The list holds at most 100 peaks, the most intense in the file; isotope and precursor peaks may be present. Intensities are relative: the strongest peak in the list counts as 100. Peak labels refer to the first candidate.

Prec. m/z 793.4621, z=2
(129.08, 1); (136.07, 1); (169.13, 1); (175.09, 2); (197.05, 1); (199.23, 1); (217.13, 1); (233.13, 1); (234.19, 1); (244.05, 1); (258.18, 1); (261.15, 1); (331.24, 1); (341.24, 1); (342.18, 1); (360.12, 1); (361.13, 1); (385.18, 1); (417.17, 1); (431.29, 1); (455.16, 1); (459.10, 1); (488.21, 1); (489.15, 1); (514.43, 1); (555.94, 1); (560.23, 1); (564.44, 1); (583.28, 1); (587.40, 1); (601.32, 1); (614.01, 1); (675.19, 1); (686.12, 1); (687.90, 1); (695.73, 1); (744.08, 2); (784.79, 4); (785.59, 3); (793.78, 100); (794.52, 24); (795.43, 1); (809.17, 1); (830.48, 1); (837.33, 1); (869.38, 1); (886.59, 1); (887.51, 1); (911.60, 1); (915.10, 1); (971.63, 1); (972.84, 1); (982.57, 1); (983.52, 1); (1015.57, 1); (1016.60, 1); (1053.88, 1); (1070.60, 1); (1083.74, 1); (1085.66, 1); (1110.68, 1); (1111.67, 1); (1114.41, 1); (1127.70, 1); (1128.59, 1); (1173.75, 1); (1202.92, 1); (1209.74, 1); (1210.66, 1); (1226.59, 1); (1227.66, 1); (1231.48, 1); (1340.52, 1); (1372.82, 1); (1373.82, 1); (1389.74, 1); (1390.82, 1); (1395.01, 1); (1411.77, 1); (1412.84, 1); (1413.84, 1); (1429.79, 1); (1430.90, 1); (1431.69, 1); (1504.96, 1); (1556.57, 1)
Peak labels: {"136.07": "imm(Y)", "169.13": "a2", "175.09": "y1", "197.05": "b2", "331.24": "y2", "342.18": "b3-H2O", "360.12": "b3", "361.13": "b3 M+1", "431.29": "a4", "459.10": "b4", "488.21": "a5", "564.44": "y11^2", "587.40": "b6", "614.01": "y12^2", "695.73": "y13^2", "744.08": "y14^2", "784.79": "p-H2O^2", "869.38": "y8-NH3", "886.59": "y8", "982.57": "y9-NH3", "983.52": "y9-NH3 M+1", "1070.60": "y10", "1110.68": "y11-NH3", "1127.70": "y11", "1128.59": "a12", "1209.74": "y12-NH3", "1210.66": "y12-NH3 M+1", "1227.66": "a13", "1372.82": "y13-NH3", "1373.82": "y13-NH3 M+1", "1389.74": "y13", "1390.82": "y13 M+1", "1411.77": "b14"}
Call: VPYVGALQGGLTVRR
Conf.: 0.99
Chemical formula: C71H120N22O19
Mass error: -0.2 ppm
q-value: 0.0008
From protein: Galectin-4 (Lgals4, Q8K419)
Protein positions: 196-210
Organism: Mus musculus
Neutral mass: 1584.910 Da

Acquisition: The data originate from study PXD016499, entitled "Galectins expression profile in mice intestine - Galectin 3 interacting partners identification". The sample comes from Mus musculus. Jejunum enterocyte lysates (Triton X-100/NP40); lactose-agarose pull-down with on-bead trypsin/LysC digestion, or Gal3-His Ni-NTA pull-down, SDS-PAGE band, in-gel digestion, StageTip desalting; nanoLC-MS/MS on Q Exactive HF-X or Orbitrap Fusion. Sample conditions: strain: C57BL/6; material: jejunum enterocytes. Digest: trypsin. Method used for fragmentation: HCD. Expect fragment mass errors of up to 0.5 m/z.